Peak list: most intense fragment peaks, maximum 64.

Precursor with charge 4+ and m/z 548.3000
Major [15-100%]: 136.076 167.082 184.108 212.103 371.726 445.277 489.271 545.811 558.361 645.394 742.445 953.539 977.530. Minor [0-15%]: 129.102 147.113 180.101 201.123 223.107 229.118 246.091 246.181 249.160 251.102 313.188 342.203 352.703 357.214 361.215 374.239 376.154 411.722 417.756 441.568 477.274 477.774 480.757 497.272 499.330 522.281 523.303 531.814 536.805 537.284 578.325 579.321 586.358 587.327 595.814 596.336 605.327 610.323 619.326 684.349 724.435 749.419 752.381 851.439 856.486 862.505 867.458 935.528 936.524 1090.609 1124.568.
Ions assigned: y1 +K = 147.113, y2 +V = 246.181, y3 +Q = 374.239, y4 +A = 445.277, y5 +L = 558.361, y6 +S = 645.394, y7 +P = 742.445, y7²⁺ = 371.726, y8 +N = 856.486, y9 +P = 953.539, y9²⁺ = 477.274, b2²⁺ +KK = 129.102, b5 +LES = 586.358, b6 +Y = 749.419, b7 +L = 862.505, b8 +D = 977.530, b8²⁺ = 489.271, b9 +L = 1090.609, b9²⁺ = 545.811, b10²⁺ +M[+15.9949] = 619.326, y3-NH3 = 357.214, y7-H2O = 724.435, y9-H2O = 935.528, b8-NH3²⁺ = 480.757, b9-H2O²⁺ = 536.805, b10-H2O²⁺ = 610.323, int(PN-CO) = 184.108, int(SL) = 201.123, int(PN) = 212.103, int(SY-CO) = 223.107, int(LD) = 229.118, int(SY) = 251.102, int(LAQ) = 313.188, int(LDL) = 342.203, int(DLM[+15.9949]) = 376.154, int(PSLAQ) = 497.272, int(PSLAQV) = 596.336, imm Y = 136.076, y9²⁺ M+1 = 477.774
Interpretation: KKLESYLDLM[+15.9949]PNPSLAQVK, high
Taxon: Homo sapiens

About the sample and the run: The biological material was derived from Homo sapiens. Enzymatic digestion was performed using trypsin. These are HCD spectra.